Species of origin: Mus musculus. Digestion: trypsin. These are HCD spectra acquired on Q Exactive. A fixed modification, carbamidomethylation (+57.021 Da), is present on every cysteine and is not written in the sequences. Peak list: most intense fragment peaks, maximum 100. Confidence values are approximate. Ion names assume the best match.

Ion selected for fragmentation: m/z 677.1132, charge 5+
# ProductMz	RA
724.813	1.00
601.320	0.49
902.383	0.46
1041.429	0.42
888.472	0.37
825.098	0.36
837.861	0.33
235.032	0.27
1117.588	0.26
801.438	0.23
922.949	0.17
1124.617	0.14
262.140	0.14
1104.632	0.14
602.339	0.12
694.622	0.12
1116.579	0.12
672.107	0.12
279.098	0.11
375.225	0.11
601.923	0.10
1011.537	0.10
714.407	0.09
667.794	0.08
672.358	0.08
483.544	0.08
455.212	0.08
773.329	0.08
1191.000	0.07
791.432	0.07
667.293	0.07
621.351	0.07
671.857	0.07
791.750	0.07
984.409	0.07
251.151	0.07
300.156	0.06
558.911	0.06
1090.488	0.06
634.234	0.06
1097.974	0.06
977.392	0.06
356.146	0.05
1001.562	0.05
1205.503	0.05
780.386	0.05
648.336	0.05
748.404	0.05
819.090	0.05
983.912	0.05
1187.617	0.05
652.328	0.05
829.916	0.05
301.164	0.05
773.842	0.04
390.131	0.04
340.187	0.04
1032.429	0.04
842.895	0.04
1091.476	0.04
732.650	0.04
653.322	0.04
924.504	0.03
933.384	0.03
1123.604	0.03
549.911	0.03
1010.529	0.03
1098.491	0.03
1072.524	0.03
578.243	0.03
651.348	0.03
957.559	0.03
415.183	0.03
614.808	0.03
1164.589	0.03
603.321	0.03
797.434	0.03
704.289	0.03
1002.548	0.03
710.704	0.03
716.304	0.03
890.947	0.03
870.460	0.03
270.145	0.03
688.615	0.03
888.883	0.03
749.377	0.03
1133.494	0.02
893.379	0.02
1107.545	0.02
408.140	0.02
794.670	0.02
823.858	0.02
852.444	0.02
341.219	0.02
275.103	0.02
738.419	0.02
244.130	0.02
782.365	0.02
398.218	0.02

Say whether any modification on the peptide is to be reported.
No modification to report.

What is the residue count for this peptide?
Residues: 30.

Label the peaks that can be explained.
244.130	y2-H2O
262.140	y2
279.098	internal YD
300.156	internal DLA
301.164	y5++
340.187	internal LPE
356.146	internal PEE
375.225	y3
390.131	internal EYD-H2O
408.140	internal EYD
415.183	internal DLAD
455.212	internal PEID
483.544	b13+++
558.911	b15+++
601.320	y5
601.923	b16+++
634.234	internal PEEYD
667.293	b12++
667.794	b12++ iso1
694.622	b18+++
714.407	y6
716.304	b13-NH3++
724.813	b13++
801.438	y7
837.861	b15++
870.460	y8-H2O
888.472	y8
893.379	b16-H2O++
902.383	b16++
983.912	b17++
984.409	b17++ iso1
1001.562	y9
1032.429	b18-H2O++
1041.429	b18++
1097.974	b19++
1116.579	y10
1133.494	b20++
1187.617	y11
1191.000	b21++

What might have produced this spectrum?
DAHRYGMRGMSADPEEYDLADLSSLPEIDK [0.99]